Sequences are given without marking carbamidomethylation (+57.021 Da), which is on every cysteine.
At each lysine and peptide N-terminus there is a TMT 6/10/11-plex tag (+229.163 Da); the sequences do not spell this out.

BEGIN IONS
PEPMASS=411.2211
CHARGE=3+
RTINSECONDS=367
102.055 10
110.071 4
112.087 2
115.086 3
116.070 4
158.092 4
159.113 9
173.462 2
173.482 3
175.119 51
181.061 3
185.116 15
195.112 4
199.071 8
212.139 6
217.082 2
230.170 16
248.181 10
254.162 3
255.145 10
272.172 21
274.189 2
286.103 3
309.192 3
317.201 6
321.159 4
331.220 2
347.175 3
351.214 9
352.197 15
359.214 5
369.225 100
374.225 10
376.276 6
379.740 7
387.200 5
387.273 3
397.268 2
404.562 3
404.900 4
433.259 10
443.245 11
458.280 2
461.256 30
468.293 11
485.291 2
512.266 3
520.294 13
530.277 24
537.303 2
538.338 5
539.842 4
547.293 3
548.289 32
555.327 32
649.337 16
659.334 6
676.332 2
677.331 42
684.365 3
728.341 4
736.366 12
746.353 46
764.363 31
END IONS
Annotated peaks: 175.119: y1; 272.172: y2; 369.225: y3; 185.116: y3^2+; 468.293: y4; 555.327: y5; 684.365: y6; 317.201: b1; 374.225: b2; 461.256: b3; 548.289: b4; 677.331: b5; 764.363: b6; 158.092: y1-NH3; 254.162: y2-H2O; 255.145: y2-NH3; 351.214: y3-H2O; 352.197: y3-NH3; 443.245: b3-H2O; 530.277: b4-H2O; 746.353: b6-H2O; 433.259: a3; 520.294: a4; 649.337: a5; 736.366: a6; 195.112: internal PP; 199.071: internal SE-H2O; 217.082: internal SE; 102.055: Imm-E; 112.087: Imm-R-NH3; 230.170: cleaved tag
Best hit: SGSSESVPPR
Certainty: firm
Lower-ranked matches: none in contention
Elemental formula: C48[13C]4H87N14[15N]O19
Precursor error: +0.6 ppm
Explained intensity: 82%
Backbone bonds with an ion: 9 of 9
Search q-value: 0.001
Residues the ladder does not order: none

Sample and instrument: Sample: Chlamydomonas reinhardtii. Sample details: material: extracellular vesicles from culture medium. Peptides were generated by digestion with trypsin. The instrument in this experiment was Orbitrap Fusion; ions were fragmented by HCD.